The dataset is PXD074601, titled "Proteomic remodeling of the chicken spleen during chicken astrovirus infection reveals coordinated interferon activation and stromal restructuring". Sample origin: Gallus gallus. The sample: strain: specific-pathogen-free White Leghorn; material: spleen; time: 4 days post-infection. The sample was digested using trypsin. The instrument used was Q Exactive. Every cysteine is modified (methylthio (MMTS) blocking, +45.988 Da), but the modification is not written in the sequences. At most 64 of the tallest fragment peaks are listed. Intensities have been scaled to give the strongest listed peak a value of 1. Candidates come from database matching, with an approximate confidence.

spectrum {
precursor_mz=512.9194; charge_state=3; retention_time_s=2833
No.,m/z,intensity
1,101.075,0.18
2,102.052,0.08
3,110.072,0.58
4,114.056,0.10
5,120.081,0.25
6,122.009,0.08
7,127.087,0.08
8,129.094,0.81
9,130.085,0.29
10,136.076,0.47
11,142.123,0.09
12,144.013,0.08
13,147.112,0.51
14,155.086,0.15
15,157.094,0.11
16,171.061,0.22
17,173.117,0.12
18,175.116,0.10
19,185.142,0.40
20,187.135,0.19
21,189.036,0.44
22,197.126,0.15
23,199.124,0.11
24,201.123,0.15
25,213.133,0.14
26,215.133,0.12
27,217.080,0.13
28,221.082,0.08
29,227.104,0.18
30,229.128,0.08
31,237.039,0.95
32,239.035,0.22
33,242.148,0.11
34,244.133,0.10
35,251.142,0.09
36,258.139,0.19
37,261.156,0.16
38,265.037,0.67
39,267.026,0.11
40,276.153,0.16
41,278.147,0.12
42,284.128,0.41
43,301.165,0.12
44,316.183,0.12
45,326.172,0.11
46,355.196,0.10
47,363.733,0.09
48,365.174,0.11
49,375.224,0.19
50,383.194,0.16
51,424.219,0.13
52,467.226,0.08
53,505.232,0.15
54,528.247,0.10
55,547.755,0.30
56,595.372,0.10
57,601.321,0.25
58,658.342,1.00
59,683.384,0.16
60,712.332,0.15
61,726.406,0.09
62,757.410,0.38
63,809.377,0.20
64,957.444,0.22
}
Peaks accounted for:
147.11 y1+ +K
261.16 y2+ +N
424.22 y3+ +Y
957.44 y8+
547.76 y9++ +H
712.33 y12++ +TDI
130.09 y1-NH3+
197.13 b2-H2O+
467.23 internal-TDIH
110.07 imm. H
120.08 imm. F
136.08 imm. Y
Possible identities:
1. ITDIHGNSFQYNK (99%)
PTMs: none
Theoretical neutral mass: 1535.7369 Da
Matched intensity: 23%
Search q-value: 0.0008
Order not shown by the fragments: T2-I4, G6-Q10